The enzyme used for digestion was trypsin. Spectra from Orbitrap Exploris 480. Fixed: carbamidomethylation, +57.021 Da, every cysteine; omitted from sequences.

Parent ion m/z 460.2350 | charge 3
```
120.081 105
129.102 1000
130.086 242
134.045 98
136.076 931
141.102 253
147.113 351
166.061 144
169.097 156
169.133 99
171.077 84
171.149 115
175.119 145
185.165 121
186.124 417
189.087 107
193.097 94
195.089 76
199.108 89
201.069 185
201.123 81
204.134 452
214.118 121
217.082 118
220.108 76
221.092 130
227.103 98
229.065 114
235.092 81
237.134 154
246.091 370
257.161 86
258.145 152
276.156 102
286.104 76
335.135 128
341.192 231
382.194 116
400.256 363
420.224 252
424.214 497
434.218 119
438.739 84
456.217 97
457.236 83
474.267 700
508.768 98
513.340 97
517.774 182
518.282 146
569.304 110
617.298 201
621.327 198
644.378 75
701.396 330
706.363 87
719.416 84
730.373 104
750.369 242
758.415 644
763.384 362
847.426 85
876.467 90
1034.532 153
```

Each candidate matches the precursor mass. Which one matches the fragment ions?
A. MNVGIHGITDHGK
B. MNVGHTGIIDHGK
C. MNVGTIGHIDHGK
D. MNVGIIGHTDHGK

(C)

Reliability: 0.99
Assigned peaks: {"129.102": "y(1)-H2O", "130.086": "y(1)-NH3", "147.113": "y(1)", "186.124": "y(2)-H2O", "204.134": "y(2)", "229.065": "b(2)-NH3", "246.091": "b(2)", "258.145": "internal VGT", "341.192": "y(3)", "382.194": "y(7)++", "438.739": "y(8)++", "456.217": "y(4)", "508.768": "y(10)-H2O++", "517.774": "y(10)++", "569.304": "y(5)", "706.363": "y(6)", "763.384": "y(7)", "876.467": "y(8)", "1034.532": "y(10)"}